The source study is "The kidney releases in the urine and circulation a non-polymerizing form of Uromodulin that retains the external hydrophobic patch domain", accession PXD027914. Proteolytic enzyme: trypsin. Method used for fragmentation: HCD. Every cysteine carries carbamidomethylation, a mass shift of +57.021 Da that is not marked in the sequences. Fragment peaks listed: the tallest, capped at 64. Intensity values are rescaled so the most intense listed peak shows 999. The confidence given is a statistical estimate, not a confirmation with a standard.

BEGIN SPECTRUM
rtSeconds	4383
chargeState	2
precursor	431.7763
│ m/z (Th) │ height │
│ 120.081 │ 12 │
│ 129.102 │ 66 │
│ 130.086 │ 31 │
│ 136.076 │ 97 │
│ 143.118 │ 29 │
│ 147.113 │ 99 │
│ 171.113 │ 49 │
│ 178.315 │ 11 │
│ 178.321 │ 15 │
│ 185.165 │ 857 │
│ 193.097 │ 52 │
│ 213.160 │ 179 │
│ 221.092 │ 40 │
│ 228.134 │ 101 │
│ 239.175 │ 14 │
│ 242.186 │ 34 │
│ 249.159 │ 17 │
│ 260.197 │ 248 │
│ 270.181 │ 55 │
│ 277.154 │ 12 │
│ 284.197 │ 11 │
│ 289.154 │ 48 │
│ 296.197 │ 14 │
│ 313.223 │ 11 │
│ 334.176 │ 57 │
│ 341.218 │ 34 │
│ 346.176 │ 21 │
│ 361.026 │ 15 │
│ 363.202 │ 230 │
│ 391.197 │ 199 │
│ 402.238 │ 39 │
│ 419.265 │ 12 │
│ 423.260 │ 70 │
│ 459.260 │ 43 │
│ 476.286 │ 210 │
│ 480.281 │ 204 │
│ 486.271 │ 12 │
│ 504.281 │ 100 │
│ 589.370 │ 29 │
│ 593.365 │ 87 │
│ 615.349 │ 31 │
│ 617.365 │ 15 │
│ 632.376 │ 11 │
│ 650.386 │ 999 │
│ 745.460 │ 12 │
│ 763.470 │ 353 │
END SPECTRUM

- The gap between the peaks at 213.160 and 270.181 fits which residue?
  The distance between the peaks is 57.021, which fits the residue mass of glycine (G), 57.021.

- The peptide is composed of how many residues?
  8 residues long.

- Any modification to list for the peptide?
  No, none to report.

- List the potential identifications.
  VLGLGYLK (high)

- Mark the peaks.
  [(129.10, "y1-H2O+"), (130.09, "y1-NH3+"), (136.08, "immonium Y"), (143.12, "int(LG-CO)"), (147.11, "y1+"), (171.11, "int(LG)"), (185.17, "a2+"), (193.10, "int(GY-CO)"), (213.16, "b2+"), (221.09, "int(GY)"), (228.13, "int(GLG)"), (242.19, "a3+"), (249.16, "int(YL-CO)"), (260.20, "y2+"), (270.18, "b3+"), (277.15, "int(YL)"), (284.20, "int(LGL)"), (334.18, "int(LGY)"), (341.22, "int(LGLG)"), (391.20, "int(GLGY)"), (423.26, "y3+"), (480.28, "y4+"), (593.37, "y5+"), (650.39, "y6+"), (763.47, "y7+")]

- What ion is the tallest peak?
  The peak at m/z 650.386 is y6+: the last 6 residues (GLGYLK), charge 1+.

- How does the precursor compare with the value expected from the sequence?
  Error in ppm: +6.6 (calculated m/z 431.7735).